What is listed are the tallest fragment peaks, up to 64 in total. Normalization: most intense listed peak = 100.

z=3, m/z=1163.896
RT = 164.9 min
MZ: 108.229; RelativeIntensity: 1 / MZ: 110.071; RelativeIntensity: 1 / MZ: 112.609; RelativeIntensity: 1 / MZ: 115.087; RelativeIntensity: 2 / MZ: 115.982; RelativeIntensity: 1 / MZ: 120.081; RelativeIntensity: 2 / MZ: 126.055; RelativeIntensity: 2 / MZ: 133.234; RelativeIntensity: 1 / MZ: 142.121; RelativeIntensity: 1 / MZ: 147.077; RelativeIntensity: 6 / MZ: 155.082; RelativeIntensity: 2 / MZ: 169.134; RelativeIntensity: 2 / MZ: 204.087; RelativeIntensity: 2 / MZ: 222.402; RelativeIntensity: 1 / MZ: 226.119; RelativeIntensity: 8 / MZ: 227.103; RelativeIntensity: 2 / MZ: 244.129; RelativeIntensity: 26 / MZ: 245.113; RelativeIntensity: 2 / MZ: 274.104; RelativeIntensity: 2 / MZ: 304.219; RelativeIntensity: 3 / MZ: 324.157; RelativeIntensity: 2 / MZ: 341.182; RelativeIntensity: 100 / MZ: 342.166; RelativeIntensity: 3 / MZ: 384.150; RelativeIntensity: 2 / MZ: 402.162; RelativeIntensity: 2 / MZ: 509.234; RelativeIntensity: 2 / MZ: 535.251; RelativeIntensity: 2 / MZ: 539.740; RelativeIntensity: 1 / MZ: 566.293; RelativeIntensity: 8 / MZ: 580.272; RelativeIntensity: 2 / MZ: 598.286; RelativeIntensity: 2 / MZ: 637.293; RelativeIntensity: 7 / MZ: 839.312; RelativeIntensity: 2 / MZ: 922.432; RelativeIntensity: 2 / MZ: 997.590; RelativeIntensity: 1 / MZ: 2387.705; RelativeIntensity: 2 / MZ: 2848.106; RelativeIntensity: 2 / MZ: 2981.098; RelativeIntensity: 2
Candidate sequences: unassigned

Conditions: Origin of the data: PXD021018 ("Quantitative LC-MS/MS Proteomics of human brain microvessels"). Species of origin: Homo sapiens. Sample details: material: brain microvessels; extract: tryptic peptides (FASP). Cleavage enzyme: trypsin. Mass spectrometer: Q Exactive HF. Fragmentation method: HCD.